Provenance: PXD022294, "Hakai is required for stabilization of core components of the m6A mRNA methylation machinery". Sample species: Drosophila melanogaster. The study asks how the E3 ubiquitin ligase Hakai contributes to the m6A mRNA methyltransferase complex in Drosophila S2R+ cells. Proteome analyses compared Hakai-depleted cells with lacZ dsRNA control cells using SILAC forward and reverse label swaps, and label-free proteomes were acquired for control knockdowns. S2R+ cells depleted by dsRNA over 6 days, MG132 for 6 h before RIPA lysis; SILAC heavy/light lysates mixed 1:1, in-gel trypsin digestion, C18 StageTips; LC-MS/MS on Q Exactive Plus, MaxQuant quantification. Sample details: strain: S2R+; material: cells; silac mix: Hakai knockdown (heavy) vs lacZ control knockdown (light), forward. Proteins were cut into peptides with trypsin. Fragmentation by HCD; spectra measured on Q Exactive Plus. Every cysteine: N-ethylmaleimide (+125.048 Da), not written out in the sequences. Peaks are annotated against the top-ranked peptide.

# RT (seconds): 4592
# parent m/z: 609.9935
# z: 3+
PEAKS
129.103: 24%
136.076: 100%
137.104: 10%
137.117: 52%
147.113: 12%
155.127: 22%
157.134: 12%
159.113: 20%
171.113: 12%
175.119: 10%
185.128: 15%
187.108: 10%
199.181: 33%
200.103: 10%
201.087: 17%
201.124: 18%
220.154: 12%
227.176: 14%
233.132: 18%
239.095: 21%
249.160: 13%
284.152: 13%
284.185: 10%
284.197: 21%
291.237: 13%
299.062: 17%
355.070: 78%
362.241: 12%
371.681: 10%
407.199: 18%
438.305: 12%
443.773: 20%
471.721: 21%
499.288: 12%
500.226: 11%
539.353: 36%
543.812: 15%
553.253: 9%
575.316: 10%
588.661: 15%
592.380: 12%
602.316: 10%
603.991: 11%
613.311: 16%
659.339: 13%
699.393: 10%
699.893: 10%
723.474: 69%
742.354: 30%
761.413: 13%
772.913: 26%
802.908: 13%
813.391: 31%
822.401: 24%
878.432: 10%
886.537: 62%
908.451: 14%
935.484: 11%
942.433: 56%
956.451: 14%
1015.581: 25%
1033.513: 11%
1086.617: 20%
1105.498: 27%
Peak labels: 136.08 -> immonium Y, 723.47 -> y6+, 886.54 -> y7+, 942.43 -> b8+, 137.12 -> y1-H2O+, 539.35 -> y4+, 813.39 -> b7+, 742.35 -> b6+, 1105.50 -> b9+, 772.91 -> y13++, 1015.58 -> y8+, 155.13 -> y1+, 471.72 -> b8++, 1086.62 -> y9+, 443.77 -> y7++, 407.20 -> b7++, 201.09 -> internal-EA, 613.31 -> b5+, 588.66 -> precursor-CH4SO+++, 185.13 -> internal-LA, 543.81 -> y9++, 291.24 -> y2+, 284.15 -> b2+, 157.13 -> internal-LA-CO, 499.29 -> y8-H2O++, 438.31 -> y3+, 592.38 -> y5-H2O+, 220.15 -> b2-CH4SO+, 362.24 -> y6++, 603.99 -> precursor-H2O+++, 500.23 -> b4+, 284.19 -> internal-FK[+8.0142], 371.68 -> b6++, 878.43 -> b8-CH4SO+, 553.25 -> b9++
Top candidate: M[+15.9949]K[+8.0142]SELEAEYLATFK[+8.0142]K[+8.0142]
Match probability: 99%
Alternatives: none found
Chemical formula: C63[13C]18H130N12[15N]6O26S; Monoisotopic mass: 1826.9550 Da; Share of listed intensity explained: 63%; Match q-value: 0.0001; From protein: Sorting nexin 6, isoform B (Snx6, M9NDI3); Protein positions: 167-181; Organism: Drosophila melanogaster